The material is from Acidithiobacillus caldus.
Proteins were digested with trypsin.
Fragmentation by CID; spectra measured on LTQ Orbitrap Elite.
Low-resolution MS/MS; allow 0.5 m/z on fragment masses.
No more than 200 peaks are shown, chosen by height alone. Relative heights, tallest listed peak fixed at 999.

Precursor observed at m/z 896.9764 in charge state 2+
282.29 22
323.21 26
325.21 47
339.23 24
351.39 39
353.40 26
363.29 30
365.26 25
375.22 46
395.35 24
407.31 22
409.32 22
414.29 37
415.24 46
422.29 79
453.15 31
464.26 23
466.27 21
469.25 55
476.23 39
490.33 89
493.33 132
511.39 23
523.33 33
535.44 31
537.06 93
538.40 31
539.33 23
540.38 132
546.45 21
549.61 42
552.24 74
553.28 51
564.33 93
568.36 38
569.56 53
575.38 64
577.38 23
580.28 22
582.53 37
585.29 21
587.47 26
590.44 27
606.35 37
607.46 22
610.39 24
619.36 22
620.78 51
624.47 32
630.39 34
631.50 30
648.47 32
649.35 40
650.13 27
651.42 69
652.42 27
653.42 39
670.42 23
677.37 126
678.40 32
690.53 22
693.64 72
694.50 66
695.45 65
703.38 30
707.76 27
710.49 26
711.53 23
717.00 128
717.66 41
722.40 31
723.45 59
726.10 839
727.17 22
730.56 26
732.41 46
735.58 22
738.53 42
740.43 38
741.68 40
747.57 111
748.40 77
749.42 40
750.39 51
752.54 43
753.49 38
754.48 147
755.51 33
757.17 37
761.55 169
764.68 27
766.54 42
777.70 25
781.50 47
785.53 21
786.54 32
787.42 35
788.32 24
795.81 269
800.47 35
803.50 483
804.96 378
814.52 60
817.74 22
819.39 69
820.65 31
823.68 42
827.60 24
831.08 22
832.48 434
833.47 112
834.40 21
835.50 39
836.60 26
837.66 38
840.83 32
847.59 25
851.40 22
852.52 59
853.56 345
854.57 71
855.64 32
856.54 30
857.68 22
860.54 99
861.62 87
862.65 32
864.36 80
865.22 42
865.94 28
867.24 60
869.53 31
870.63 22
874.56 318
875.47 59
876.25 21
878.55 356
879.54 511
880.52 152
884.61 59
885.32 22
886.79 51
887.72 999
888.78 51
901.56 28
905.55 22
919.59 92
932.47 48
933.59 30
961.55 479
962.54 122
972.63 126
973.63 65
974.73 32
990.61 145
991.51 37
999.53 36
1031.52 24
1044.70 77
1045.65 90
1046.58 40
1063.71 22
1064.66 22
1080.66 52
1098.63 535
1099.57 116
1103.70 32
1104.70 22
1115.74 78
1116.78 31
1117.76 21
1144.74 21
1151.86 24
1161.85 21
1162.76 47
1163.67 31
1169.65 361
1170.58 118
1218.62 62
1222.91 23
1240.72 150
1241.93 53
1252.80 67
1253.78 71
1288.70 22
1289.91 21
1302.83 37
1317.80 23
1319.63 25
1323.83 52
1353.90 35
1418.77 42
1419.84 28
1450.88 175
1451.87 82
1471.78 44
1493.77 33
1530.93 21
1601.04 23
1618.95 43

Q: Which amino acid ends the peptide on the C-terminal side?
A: Arginine (R).

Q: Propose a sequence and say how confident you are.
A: ALSAPLAAHSAPMAESIR
Confidence: confident, 99%
Competing matches: none

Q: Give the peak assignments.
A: {"375.22": "y3", "575.38": "y5", "803.50": "y7", "874.56": "y8", "961.55": "y9", "1098.63": "y10", "1169.65": "y11", "1240.72": "y12", "1450.88": "y14", "726.10": "y14 2+", "761.55": "y15 2+", "804.96": "y16 2+", "624.47": "b7", "832.48": "b9", "919.59": "b10", "990.61": "b11", "1218.62": "b13", "1418.77": "b15", "1618.95": "b17", "717.00": "y14-H2O 2+", "422.29": "b5-H2O", "535.44": "b6-H2O", "814.52": "b9-H2O", "901.56": "b10-H2O", "972.63": "b11-H2O", "677.37": "y13 2+ or b8-H2O", "887.72": "prec-H2O 2+", "833.47": "b9 isotope", "875.47": "y8 isotope", "962.54": "y9 isotope", "973.63": "b11-H2O isotope", "991.51": "b11 isotope", "1099.57": "y10 isotope", "1170.58": "y11 isotope", "1419.84": "b15 isotope", "1451.87": "y14 isotope"}

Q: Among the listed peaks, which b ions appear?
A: b7, b9, b10, b11, b13, b15 and b17.